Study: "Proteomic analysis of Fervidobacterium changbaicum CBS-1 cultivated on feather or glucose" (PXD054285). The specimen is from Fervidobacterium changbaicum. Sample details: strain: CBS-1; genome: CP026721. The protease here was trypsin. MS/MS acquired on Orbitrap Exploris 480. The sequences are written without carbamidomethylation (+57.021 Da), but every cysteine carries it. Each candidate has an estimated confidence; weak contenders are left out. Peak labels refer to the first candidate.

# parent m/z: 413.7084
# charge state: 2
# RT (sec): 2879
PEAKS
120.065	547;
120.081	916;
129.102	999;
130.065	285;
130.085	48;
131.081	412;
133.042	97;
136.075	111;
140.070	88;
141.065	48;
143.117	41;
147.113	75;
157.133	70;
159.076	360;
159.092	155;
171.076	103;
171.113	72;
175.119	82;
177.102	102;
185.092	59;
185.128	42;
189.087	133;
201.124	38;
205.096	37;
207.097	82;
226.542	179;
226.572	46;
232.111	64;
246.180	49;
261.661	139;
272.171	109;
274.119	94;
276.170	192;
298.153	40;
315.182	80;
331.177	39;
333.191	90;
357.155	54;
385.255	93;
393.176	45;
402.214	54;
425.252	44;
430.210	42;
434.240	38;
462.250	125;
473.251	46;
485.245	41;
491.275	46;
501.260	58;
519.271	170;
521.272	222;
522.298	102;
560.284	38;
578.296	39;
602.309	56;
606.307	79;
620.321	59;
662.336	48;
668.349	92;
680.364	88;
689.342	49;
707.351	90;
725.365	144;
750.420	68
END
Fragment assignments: 120.065 [y1 +T]; 207.097 [y2 +S]; 393.176 [y3 +W]; 521.272 [y4 +K]; 725.365 [y6 +GF]; 159.076 [b2 +TG]; 434.240 [b4 +FK]; 620.321 [b5 +W]; 707.351 [b6 +S]; 189.087 [y2-H2O]; 141.065 [b2-H2O]; 602.309 [b5-H2O]; 689.342 [b6-H2O]; 131.081 [a2]; 177.102 [internal GF-CO]; 205.096 [internal GF]; 274.119 [internal WS]; 276.170 [internal FK]; 315.182 [internal KW]; 333.191 [internal GFK]; 402.214 [internal KWS]; 462.250 [internal FKW]; 519.271 [internal GFKW]; 120.081 [F immonium]; 159.092 [W immonium]
Proposed sequence: TGFKWST - near certain
Mods: none | Elemental formula: C39H55N9O11 | Monoisotopic mass: 825.4021 Da | Precursor error: +0.2 ppm | Explained intensity: 53% | Backbone bonds with an ion: 6 of 6 | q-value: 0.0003 | From protein: ABC transporter substrate-binding protein (CBS1_04840, A0ABX5QRL8) | Protein positions: 242-248 | Organism: Fervidobacterium changbaicum | Precursor neutral mass: 825.402 Da